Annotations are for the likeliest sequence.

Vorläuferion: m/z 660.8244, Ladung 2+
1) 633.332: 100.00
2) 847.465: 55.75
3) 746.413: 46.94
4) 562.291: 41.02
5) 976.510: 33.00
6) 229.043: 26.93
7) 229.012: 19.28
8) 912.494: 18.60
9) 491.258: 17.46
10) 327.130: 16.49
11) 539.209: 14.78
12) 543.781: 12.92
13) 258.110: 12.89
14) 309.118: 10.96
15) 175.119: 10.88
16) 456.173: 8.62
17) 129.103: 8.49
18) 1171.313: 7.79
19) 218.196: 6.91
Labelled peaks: 175.119 = y1, 491.258 = y4, 562.291 = y5, 633.332 = y6, 746.413 = y7, 847.465 = y8, 976.510 = y9, 543.781 = y10-H2O++, 327.130 = b3-H2O, 456.173 = b4-H2O, 258.110 = internal-QE
ID: ESQETLAATQSR
P(correct): 0.99
Chemical formula: C52H89N17O23; Intensity explained: 76%; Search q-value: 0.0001; Protein match: Liprin-alpha-4 (PPFIA4, O75335); Location: 46-57; Organism: Homo sapiens

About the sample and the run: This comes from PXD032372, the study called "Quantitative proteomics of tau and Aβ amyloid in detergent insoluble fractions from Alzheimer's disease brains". Sample from Homo sapiens. Enzyme used for proteolysis: trypsin. Acquired on Orbitrap Eclipse with HCD.